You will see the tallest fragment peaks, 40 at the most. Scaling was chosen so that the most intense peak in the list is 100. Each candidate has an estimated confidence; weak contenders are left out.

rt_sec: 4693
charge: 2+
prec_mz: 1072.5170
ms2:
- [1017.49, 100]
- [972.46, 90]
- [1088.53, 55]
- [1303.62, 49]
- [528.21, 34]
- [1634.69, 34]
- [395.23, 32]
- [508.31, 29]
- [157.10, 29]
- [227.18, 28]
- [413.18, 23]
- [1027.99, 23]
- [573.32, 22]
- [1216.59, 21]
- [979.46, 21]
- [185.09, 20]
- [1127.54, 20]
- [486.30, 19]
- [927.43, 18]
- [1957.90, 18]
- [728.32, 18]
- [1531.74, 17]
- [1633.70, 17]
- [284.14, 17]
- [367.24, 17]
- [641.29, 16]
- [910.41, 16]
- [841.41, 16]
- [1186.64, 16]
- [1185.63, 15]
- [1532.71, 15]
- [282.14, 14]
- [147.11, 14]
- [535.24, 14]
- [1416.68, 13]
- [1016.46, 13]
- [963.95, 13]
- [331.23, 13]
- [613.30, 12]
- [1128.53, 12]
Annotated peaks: 147.11 y1+ | 486.30 y4+ | 573.32 y5+ | 1017.49 y9+ | 1088.53 y10+ | 1216.59 y11+ | 1303.62 y12+ | 1531.74 y14+ | 972.46 y17++ | 613.30 b5+ | 728.32 b6+ | 841.41 b7+ | 1127.54 b10+ | 963.95 y17-NH3++ | 157.10 int(SP-CO) | 185.09 int(SP) | 284.14 int(PW) | 413.18 int(PWE) | 528.21 int(PWED)
Assignment: LSPWEDLSQAPTMDSPLEK
Posterior probability: 99%
PTMs: none
Formula: C94H146N22O33S
Theoretical neutral mass: 2143.0143 Da
Backbone bonds with an ion: 10 of 18
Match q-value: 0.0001
Order not shown by the fragments: L1-S2, P3-E5, P11-D14, P16-E18

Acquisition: Origin (species): Rattus norvegicus. Sample details: strain: Sprague-Dawley; material: primary hippocampal neurons; extract: streptavidin pull-down of biotinylated proteins. Protein cleavage by trypsin. Ion dissociation was performed by HCD.